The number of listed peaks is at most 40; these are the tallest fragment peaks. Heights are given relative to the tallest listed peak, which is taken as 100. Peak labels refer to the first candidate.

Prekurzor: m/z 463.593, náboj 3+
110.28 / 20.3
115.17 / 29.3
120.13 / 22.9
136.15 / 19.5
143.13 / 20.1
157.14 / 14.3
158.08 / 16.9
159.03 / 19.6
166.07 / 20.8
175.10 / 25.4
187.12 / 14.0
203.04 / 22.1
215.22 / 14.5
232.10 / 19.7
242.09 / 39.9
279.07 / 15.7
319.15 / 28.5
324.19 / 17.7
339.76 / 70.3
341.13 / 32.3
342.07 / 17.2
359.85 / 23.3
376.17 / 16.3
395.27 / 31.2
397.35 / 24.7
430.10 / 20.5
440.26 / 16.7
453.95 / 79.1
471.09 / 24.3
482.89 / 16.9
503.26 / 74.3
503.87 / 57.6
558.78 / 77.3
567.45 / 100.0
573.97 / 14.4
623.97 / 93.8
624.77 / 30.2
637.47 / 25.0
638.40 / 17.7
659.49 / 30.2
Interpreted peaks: 175.10: y1+, 166.07: y2++, 339.76: y5++, 397.35: y6++, 453.95: y7++, 503.26: y8++, 567.45: y9++, 623.97: y10++, 659.49: y11++, 440.26: y11+++, 143.13: b2+, 157.14: y1-H2O+, 158.08: y1-NH3+, 115.17: a2+, 120.13: F immonium
Best candidate: AALQVIDEAFRR
Assignment confidence: confident
Mods: none
Formula: C61H101N19O18
Intensity explained: 50%
Cleavages seen: 9 of 11
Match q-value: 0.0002
Protein match: Isoleucine--tRNA ligase (ileS, A0AAX3WNY5)
Residues: 803-814
Measured neutral mass: 1387.757 Da
Order taken from the database: E8-F10

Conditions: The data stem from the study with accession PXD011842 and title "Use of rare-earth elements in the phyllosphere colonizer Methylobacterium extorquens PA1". Sample origin: Methylorubrum extorquens PA1. Recorded for this sample: strain: PA1; material: bacterial cells. Digestion enzyme: trypsin. Mass spectrometer Orbitrap Fusion, fragmentation HCD. Fragment m/z values are accurate only to about 0.5.